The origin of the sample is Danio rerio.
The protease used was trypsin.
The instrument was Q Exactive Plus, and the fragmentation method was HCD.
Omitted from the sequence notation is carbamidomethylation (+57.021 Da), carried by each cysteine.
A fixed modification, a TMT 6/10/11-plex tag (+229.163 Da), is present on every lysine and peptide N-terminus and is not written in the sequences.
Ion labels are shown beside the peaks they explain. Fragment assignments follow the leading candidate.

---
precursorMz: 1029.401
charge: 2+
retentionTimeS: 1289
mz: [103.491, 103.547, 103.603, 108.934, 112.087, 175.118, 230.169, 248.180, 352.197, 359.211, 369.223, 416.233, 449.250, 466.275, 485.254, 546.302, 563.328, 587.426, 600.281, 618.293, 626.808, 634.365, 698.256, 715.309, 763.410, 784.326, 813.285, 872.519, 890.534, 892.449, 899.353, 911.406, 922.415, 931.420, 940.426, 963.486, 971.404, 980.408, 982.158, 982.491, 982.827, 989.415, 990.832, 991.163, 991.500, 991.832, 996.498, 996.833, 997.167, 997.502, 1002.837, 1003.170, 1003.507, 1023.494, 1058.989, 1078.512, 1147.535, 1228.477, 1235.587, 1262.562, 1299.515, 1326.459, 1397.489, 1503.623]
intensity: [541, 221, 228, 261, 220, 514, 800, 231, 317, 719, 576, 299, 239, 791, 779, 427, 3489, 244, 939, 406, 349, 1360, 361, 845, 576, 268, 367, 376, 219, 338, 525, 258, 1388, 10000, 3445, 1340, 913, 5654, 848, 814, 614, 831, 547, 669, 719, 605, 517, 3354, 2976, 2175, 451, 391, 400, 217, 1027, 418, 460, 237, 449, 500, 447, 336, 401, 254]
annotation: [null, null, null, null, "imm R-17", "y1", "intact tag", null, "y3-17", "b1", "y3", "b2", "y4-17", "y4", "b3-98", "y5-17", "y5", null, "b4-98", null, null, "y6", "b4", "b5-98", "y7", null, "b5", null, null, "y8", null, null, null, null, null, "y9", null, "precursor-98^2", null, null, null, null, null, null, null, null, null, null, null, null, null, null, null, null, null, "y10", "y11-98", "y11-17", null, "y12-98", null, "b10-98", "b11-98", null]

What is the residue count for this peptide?
It has 16 residues.

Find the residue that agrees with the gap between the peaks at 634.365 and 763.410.
The residue matching the gap of 129.045 is glutamate (E), residue mass 129.043.

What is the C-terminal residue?
The residue is arginine (R).

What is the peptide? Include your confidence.
- EGS(ph)DDS(ph)DAEEAPPPPR, probability 0.99

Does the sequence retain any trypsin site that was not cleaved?
Zero.

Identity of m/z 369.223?
m/z 369.223: y3, the last 3 residues (PPR), charge 1+.

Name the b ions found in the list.
b1, b2, b4 and b5.

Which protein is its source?
Tuftelin-interacting protein 11 (tfip11, Q6DI35), residues 97 to 112.